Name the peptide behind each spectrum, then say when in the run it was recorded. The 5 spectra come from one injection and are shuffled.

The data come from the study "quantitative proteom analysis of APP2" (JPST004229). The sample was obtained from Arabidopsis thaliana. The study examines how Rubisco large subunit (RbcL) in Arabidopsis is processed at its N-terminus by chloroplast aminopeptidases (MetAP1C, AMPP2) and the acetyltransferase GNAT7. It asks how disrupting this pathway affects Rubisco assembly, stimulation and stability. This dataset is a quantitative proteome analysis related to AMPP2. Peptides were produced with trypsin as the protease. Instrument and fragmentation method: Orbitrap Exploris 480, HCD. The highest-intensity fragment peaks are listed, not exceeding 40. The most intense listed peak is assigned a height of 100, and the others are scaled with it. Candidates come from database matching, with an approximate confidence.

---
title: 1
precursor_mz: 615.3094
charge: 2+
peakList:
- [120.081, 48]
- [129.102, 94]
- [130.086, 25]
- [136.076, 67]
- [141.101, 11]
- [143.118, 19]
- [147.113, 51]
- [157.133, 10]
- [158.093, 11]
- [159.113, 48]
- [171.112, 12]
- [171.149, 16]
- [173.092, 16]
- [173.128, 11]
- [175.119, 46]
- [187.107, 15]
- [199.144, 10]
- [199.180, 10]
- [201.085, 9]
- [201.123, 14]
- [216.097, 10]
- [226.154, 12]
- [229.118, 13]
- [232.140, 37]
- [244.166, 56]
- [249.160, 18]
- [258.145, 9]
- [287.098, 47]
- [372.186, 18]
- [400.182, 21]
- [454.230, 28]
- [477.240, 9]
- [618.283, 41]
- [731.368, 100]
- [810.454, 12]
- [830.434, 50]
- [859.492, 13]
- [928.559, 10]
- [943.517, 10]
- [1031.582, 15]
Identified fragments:
y_1 +R: 175.12
y_2 +G: 232.14
y_6: 618.28
y_7 +L: 731.37
y_8 +V: 830.43
y_9 +L: 943.52
b_3 +DGN: 287.10
b_4 +L: 400.18
y_1-NH3: 158.09
a_4: 372.19
Proposed sequence: DGNLVLAEADGR - confident
Recorded at 38.6 min

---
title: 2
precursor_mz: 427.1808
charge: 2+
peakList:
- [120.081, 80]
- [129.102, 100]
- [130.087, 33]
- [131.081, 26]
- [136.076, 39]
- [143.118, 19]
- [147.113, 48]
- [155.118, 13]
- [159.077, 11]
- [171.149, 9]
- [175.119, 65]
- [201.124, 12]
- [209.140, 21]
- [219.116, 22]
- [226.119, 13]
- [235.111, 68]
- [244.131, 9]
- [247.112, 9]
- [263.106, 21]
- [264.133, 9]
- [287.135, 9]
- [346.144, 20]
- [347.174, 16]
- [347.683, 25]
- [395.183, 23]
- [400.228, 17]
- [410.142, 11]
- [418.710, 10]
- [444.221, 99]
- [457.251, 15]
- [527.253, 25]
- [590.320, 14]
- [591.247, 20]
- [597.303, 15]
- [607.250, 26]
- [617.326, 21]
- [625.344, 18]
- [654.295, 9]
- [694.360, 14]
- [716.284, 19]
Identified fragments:
y_1 +R: 175.12
y_4 +PGD: 444.22
y_5 +M(diox): 607.25
b_2 +M(ox)V: 247.11
b_3 +M(diox): 410.14
b_3-CH4SO: 346.14
a_2: 219.12
parent-CH4SO++: 395.18
Proposed sequence: M(ox)VM(diox)PGDR - fairly confident
Recorded at 5.6 min

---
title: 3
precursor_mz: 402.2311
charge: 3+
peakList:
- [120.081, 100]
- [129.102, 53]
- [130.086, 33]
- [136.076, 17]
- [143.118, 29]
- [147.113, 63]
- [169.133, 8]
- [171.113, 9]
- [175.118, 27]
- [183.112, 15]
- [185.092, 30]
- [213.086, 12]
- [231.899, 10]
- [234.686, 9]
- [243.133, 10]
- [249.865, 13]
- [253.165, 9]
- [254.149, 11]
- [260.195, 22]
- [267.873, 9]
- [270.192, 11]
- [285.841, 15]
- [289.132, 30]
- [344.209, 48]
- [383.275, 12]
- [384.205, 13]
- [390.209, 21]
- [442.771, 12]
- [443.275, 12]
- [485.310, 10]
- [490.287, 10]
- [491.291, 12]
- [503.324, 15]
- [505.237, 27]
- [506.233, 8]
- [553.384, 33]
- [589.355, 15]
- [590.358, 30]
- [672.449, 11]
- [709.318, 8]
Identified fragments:
y_1 +R: 175.12
y_3 +NT: 390.21
y_4 +D: 505.24
y_6 +GF: 709.32
b_2 +IR: 270.19
b_3 +I: 383.28
b_5 +IG: 553.38
b_2-NH3: 253.17
F immonium: 120.08
Proposed sequence: IRIIGFDNTR - confident
Recorded at 37.8 min

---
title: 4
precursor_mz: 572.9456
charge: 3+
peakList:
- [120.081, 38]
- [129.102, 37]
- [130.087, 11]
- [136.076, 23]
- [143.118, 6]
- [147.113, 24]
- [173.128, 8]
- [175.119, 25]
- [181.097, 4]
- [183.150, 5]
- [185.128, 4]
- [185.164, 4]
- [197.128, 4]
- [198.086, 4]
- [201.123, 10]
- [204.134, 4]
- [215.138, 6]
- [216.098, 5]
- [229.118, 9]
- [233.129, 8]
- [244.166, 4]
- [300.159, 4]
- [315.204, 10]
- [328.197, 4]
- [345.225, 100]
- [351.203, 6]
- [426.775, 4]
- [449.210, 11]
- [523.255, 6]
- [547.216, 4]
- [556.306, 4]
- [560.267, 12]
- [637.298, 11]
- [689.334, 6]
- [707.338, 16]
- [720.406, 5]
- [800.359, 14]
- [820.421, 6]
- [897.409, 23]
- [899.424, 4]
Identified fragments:
y_1 +K: 147.11
y_3 +GF: 351.20
y_5 +GD: 523.26
y_6 +N: 637.30
y_7 +Y: 800.36
y_8 +P: 897.41
y_8++: 449.21
b_5: 560.27
b_6 +F: 707.34
b_7 +L: 820.42
y_1-H2O: 129.10
y_1-NH3: 130.09
b_6-H2O: 689.33
int. TN-H2O: 198.09
int. TN: 216.10
int. PYNGD: 547.22
F immonium: 120.08
Y immonium: 136.08
Proposed sequence: KTNTDFLPYNGDGFK - confident
Recorded at 41.2 min

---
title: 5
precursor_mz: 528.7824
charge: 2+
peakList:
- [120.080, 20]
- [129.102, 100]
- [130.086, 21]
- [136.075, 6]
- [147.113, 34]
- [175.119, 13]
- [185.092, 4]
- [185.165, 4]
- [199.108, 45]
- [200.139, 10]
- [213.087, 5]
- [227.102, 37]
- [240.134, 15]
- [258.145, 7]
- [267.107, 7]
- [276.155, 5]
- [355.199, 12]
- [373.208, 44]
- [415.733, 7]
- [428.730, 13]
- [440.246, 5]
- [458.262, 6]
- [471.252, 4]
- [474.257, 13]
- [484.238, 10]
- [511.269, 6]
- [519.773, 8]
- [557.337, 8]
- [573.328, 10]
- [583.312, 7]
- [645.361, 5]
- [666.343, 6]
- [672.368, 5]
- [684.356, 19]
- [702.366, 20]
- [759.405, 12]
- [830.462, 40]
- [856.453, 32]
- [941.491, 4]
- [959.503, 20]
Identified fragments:
y_1 +K: 147.11
y_2 +E: 276.16
y_3 +P: 373.21
y_4 +T: 474.26
y_5 +V: 573.33
y_6 +E: 702.37
y_7 +K: 830.46
y_7++: 415.73
y_8 +E: 959.50
b_2 +PE: 227.10
b_3 +K: 355.20
b_4 +E: 484.24
b_5 +V: 583.31
b_6 +T: 684.36
y_1-H2O: 129.10
y_1-NH3: 130.09
y_2-H2O: 258.15
y_8-H2O: 941.49
y_8-H2O++: 471.25
b_6-H2O: 666.34
a_2: 199.11
parent-H2O++: 519.77
int. KEVT: 458.26
Proposed sequence: PEKEVTPEK - confident
Recorded at 12.9 min